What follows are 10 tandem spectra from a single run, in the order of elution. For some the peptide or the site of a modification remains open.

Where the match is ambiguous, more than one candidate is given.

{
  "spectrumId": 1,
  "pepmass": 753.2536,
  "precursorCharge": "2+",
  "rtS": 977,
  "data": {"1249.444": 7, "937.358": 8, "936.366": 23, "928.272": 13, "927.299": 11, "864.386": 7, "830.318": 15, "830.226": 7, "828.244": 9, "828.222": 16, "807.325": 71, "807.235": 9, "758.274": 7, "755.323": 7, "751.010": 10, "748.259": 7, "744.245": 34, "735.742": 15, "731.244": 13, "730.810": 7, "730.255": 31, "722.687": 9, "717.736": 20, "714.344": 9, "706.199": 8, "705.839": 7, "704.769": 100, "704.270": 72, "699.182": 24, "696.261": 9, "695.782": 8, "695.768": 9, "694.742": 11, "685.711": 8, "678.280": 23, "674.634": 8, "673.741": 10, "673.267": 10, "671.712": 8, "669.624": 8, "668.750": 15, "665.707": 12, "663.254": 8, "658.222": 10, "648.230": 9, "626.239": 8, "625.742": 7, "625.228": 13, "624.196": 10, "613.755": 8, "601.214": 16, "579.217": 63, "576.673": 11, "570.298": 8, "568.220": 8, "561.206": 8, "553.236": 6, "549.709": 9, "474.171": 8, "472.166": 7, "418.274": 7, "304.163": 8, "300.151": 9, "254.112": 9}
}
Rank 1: ASDS(ph)EEEVC(cam)DER
Assignment confidence: fairly high, 95%
Modified residues: phosphorylation on S4 and carbamidomethylation on C9
Backbone bonds with an ion: 6 of 11
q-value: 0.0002
Species: Homo sapiens
Identified fragments:
* 704.769 = precursor-H3PO4++ 13C
* 704.270 = precursor-H3PO4++
* 807.325 = y6+
* 579.217 = y4+
* 744.245 = precursor-H2O++
* 730.255 = b7-H3PO4+
* 699.182 = b6+
* 936.366 = y7+
* 678.280 = y5+
* 717.736 = y11++
* 828.222 = b7+
* 601.214 = b6-H3PO4+
* 668.750 = y11-H3PO4++
* 625.228 = y10-H3PO4++
* 665.707 = y10-NH3++
* 927.299 = b8+
* 561.206 = y4-H2O+
* 304.163 = y2+
* 472.166 = b5-H3PO4+
* 1249.444 = y10-H3PO4+

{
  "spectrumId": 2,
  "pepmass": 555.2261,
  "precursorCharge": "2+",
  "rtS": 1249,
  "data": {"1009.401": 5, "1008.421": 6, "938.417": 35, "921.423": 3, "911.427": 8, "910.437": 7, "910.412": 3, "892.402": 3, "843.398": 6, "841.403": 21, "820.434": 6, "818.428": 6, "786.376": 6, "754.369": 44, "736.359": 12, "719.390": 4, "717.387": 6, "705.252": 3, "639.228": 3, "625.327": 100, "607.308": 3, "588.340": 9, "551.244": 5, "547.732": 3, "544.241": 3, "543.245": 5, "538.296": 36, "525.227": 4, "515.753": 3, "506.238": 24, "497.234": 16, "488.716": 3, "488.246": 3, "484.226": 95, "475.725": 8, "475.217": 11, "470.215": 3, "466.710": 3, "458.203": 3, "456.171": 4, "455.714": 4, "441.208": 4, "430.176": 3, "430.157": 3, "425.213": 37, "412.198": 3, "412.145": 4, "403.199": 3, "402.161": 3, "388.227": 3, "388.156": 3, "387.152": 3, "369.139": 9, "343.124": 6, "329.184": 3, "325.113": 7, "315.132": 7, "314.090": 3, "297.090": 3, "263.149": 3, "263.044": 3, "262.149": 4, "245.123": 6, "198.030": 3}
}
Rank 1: TS(ph)SESIYSR
Assignment confidence: fairly high, 85%
Alternatives: T(ph)SSESIYSR [very low, 10%]
Modified residues: phosphorylation on S2
Backbone bonds with an ion: 6 of 8
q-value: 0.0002
Species: Homo sapiens
Identified fragments, assuming the first:
* 625.327 = y5+
* 754.369 = y6+
* 425.213 = y3+
* 538.296 = y4+
* 506.238 = precursor-H3PO4++
* 841.403 = y7+
* 736.359 = y6-H2O+
* 245.123 = y2-NH3+
* 455.714 = y8-H3PO4++
* 262.149 = y2+
* 412.198 = y7-H2O++
* 607.308 = y5-H2O+
* 387.152 = b4-H3PO4+

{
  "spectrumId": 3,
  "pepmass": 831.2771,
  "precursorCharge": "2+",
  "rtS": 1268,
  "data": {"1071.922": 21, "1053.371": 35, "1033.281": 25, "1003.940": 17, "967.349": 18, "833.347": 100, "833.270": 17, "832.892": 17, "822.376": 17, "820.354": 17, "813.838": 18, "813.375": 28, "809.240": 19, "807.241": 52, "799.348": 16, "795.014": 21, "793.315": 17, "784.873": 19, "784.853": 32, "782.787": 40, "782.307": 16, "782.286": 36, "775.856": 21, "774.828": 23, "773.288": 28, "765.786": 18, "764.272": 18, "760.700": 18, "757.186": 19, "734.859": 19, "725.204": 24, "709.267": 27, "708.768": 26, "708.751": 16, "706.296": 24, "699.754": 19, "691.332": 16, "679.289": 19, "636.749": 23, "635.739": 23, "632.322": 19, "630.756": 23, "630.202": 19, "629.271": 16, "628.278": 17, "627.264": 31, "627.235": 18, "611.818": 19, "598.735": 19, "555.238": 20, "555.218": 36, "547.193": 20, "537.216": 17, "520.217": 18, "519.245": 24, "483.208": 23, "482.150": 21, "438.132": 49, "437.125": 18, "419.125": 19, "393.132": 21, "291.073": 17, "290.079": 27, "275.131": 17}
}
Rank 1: EELEQQT(ph)DGDC(cam)EE
Assignment confidence: medium, 65%
Alternatives: another sequence or form [very low, 35%]
Identified fragments:
* 807.241 = y7-H3PO4+
* 782.787 = precursor-H3PO4++ 13C
* 782.286 = precursor-H3PO4++
* 1053.371 = b8+
* 1033.281 = y8+
* 483.208 = b4-H2O+
* 419.125 = y3-H2O+
* 629.271 = b5+

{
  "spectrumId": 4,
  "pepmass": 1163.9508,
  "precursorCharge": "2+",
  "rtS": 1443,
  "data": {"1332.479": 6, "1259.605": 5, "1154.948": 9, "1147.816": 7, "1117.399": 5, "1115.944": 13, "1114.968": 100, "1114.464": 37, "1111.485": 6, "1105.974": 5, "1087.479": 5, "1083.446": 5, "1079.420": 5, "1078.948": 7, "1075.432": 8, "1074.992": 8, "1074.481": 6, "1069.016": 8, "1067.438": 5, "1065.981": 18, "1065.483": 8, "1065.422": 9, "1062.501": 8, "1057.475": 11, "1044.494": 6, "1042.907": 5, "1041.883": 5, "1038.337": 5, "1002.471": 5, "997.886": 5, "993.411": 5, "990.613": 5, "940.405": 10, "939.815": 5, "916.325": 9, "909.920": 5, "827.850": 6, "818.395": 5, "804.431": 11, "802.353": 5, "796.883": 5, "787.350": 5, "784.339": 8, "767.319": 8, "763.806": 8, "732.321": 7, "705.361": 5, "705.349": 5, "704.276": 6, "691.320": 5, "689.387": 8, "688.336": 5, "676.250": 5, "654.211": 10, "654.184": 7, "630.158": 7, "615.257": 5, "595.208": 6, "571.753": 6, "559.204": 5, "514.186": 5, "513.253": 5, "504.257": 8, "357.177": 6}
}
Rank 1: KDS(ph)NELS(ph)DSAGEEDSADLKR isolated at M+1
Assignment confidence: very low, 25%
Alternatives: KDS(ph)NELSDS(ph)AGEEDSADLKR isolated at M+1 [very low, 15%]; KDSNELS(ph)DS(ph)AGEEDSADLKR isolated at M+1 [very low, 10%]; another sequence or form [low, 50%]
Identified fragments, assuming the first:
* 1114.968 = precursor-H3PO4++ 13C
* 1114.464 = precursor-H3PO4++
* 804.431 = y7+
* 654.211 = b5+
* 1154.948 = precursor-NH3++
* 689.387 = y6+
* 1062.501 = y9+
* 1044.494 = y9-H2O+
* 827.850 = y15-H2O++
* 1041.883 = y18++
* 1259.605 = y12-H2O+

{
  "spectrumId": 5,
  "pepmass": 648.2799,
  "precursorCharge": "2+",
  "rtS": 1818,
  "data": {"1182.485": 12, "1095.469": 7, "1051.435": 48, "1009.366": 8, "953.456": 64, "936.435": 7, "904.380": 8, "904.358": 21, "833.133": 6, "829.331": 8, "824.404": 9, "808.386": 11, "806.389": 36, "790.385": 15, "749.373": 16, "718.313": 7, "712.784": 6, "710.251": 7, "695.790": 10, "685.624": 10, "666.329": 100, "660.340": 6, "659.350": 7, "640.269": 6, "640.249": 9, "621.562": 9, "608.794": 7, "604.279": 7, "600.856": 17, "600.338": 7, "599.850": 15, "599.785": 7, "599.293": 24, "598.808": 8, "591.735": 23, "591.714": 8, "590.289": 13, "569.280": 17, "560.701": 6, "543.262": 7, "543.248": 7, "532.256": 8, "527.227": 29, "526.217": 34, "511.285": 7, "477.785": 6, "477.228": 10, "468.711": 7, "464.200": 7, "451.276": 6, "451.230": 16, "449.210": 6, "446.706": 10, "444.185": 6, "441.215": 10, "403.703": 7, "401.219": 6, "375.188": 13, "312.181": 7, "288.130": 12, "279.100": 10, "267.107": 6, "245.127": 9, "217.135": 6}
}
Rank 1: IMFGT(ph)PQEHR
Assignment confidence: high, 99%
Modified residues: phosphorylation on T5
Backbone bonds with an ion: 8 of 9
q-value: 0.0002
Species: Homo sapiens
Identified fragments:
* 666.329 = y5+
* 953.456 = y8-H3PO4+
* 1051.435 = y8+
* 806.389 = y7-H3PO4+
* 526.217 = y8++
* 599.293 = precursor-H3PO4++
* 591.735 = y9++
* 904.358 = y7+
* 569.280 = y4+
* 749.373 = y6-H3PO4+
* 375.188 = y6-H3PO4++
* 1182.485 = y9+
* 441.215 = y3+
* 477.228 = y8-H3PO4++
* 245.127 = b2+
* 829.331 = y6-H2O+
* 532.256 = b5-H3PO4+
* 312.181 = y2+
* 403.703 = y7-H3PO4++
* 217.135 = a2+
* 449.210 = b4+
* 267.107 = int(EH)

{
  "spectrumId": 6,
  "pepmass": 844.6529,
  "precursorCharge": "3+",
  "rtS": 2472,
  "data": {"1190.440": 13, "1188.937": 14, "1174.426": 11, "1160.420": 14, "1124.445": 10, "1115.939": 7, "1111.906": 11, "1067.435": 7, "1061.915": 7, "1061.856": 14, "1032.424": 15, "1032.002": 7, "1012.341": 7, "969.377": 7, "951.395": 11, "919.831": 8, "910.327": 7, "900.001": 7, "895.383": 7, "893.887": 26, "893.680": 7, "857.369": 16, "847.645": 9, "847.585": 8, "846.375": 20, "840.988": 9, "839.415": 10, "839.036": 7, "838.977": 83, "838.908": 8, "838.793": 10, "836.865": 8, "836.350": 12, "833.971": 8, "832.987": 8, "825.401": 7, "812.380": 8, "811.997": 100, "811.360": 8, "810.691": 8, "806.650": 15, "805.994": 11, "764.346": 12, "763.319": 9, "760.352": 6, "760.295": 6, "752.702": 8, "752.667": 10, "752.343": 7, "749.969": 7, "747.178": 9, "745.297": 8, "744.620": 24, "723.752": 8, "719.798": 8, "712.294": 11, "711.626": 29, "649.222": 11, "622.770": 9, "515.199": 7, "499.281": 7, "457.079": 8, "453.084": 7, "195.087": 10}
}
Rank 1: WDS(ph)YDNFSGHRDDGMEEVVGH
Assignment confidence: high, 98%
Modified residues: phosphorylation on S3
Backbone bonds with an ion: 6 of 20
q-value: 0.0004
Species: Homo sapiens
Identified fragments:
* 811.997 = precursor-H3PO4+++
* 838.977 = precursor-NH3+++
* 857.369 = y8+
* 1032.424 = y18++
* 1188.937 = b20++
* 1160.420 = b19++
* 836.350 = y15++
* 649.222 = b5-H3PO4+
* 1124.445 = y20-H3PO4++
* 195.087 = y2-H2O+
* 1115.939 = y19++
* 1061.915 = b18-H3PO4++
* 910.327 = b7-H3PO4+

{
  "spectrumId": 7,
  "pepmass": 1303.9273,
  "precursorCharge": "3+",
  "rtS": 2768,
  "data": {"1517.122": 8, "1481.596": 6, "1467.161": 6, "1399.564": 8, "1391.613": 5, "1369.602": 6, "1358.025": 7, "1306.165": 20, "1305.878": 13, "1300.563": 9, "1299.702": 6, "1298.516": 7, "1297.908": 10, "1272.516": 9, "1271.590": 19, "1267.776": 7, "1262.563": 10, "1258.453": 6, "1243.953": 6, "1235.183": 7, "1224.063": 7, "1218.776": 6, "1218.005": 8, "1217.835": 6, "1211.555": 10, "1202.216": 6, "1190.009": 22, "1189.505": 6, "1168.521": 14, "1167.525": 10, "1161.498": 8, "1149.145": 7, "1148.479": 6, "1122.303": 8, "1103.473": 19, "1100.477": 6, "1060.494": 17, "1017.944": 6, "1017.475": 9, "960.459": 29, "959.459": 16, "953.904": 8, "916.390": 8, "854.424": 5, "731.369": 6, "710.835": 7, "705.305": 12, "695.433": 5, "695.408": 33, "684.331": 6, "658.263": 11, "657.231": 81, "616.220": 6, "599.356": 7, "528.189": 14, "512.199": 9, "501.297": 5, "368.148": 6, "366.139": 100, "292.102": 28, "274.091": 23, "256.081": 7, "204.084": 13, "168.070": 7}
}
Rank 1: YDTPIDKPSDSLSIGN(deam)GDNSQQISNSDTPS(ph)PPPGLSK
Assignment confidence: low, 55%
Alternatives: YDTPIDKPSDSLSIGNGDN(deam)SQQISNSDTPS(ph)PPPGLSK [very low, 15%]; YDTPIDKPSDSLSIGNGDNSQQISNSDTPS(ph)PPPGLSK isolated at M+1 [very low, 5%]; another sequence or form [very low, 25%]
Identified fragments, assuming the first:
* 695.408 = y7+
* 960.459 = y18++
* 1103.473 = b21++
* 1060.494 = y10+
* 959.459 = y9+
* 705.305 = b6+
* 1167.525 = b22++
* 1297.908 = precursor-H2O+++
* 1262.563 = y12+
* 1017.475 = b9+
* 1224.063 = b23++
* 1189.505 = y23++
* 1467.161 = b28-H2O++
* 501.297 = y5+

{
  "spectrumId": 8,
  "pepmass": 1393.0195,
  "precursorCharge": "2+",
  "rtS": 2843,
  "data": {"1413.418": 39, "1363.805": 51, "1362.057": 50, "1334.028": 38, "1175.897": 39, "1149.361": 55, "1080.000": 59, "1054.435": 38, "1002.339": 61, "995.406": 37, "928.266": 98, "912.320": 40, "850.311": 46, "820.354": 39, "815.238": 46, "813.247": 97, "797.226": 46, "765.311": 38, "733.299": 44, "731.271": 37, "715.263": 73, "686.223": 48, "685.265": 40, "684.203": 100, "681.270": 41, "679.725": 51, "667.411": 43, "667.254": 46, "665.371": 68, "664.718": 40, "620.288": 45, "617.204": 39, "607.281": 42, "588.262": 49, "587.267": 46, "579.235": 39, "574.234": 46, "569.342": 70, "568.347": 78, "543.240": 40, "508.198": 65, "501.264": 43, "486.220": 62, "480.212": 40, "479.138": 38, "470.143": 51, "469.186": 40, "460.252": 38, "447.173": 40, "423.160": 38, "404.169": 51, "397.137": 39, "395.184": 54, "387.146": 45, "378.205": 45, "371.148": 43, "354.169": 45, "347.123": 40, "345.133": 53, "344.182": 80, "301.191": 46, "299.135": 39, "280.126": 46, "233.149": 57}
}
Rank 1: HTS(ph)DYEDTDTEGGAYTDQELDETL
Assignment confidence: medium, 65%
Alternatives: HT(ph)SDYEDTDTEGGAYTDQELDETL [very low, 20%]; another sequence or form [very low, 15%]
Species: Homo sapiens
Identified fragments, assuming the first:
* 684.203 = b5+
* 928.266 = b7+
* 813.247 = b6+
* 344.182 = y3-H2O+
* 715.263 = b6-H3PO4+
* 486.220 = int(DQEL)
* 233.149 = y2+
* 667.254 = b12-H3PO4++
* 447.173 = int(TDTE)
* 912.320 = b16++
* 423.160 = b4-H3PO4+
* 731.271 = b14-H3PO4++

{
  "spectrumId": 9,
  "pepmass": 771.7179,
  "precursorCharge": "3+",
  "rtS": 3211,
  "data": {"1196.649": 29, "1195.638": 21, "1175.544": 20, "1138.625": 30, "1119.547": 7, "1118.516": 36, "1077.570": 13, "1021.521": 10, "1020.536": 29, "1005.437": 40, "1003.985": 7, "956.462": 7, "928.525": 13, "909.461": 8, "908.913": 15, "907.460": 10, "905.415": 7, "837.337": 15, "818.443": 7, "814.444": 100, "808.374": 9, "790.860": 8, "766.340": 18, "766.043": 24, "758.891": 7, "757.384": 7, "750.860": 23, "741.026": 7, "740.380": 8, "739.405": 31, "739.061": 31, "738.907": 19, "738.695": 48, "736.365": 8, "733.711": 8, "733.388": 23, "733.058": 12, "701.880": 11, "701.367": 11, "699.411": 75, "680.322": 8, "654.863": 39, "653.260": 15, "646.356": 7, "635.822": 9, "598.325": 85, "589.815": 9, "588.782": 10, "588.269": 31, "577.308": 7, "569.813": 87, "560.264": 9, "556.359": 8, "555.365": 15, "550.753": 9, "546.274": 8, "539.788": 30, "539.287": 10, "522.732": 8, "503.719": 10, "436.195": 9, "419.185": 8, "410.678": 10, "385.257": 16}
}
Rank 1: SIS(ph)REPSPALGPNLDGSGLLPR
Assignment confidence: low, 55%
Alternatives: S(ph)ISREPSPALGPNLDGSGLLPR [very low, 15%]; SISREPS(ph)PALGPNLDGSGLLPR [very low, 15%]
Species: Homo sapiens
Identified fragments, assuming the first:
* 814.444 = y8+
* 569.813 = y11++
* 598.325 = y12++
* 699.411 = y7+
* 1005.437 = b9+
* 654.863 = y13++
* 1118.516 = b10+
* 739.405 = y15++ 13C
* 588.269 = b11++
* 739.061 = precursor-H3PO4+++
* 1138.625 = y11+
* 1196.649 = y12+ 13C
* 1020.536 = b10-H3PO4+
* 766.043 = precursor-NH3+++
* 1195.638 = y12+
* 1175.544 = b11+
* 738.907 = y15++
* 385.257 = y3+
* 837.337 = b7+
* 653.260 = b5+
* 555.365 = y5+
* 1077.570 = b11-H3PO4+
* 701.367 = b14-H3PO4++
* 539.287 = b11-H3PO4++
* 1021.521 = b20++
* 907.460 = b9-H3PO4+
* 550.753 = b10-H2O++
* 589.815 = y12-NH3++
* 419.185 = b7++
* 956.462 = b19-NH3++
* 758.891 = b15-H3PO4++
* 646.356 = y13-NH3++

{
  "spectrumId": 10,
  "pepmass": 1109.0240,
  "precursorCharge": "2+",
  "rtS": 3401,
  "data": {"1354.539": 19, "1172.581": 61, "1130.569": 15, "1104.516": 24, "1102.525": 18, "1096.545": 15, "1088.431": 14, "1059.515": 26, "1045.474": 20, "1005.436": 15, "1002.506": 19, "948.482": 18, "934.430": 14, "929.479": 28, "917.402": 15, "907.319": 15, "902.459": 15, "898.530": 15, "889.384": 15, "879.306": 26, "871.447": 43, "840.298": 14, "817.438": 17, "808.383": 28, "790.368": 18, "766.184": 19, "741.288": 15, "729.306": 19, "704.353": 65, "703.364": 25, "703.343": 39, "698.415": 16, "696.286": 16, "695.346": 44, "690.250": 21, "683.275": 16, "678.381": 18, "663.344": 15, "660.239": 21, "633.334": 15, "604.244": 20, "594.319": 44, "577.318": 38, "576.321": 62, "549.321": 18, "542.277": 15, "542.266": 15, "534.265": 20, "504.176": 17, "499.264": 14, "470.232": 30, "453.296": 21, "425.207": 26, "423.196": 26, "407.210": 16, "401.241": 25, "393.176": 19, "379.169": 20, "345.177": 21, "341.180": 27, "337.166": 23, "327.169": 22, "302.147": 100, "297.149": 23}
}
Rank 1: GVSS(ph)PIAGPAQPPPWPQPAPW
Assignment confidence: low, 45%
Alternatives: GVS(ph)SPIAGPAQPPPWPQPAPW [very low, 5%]; another sequence or form [low, 50%]
Identified fragments, assuming the first:
* 302.147 = y2+
* 1172.581 = y10+
* 594.319 = b7-H3PO4+
* 695.346 = y6+
* 470.232 = y4+
* 1045.474 = b11+
* 917.402 = b10+

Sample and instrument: Species of origin: Homo sapiens. The proteins had been digested by trypsin. Acquired on autoflex.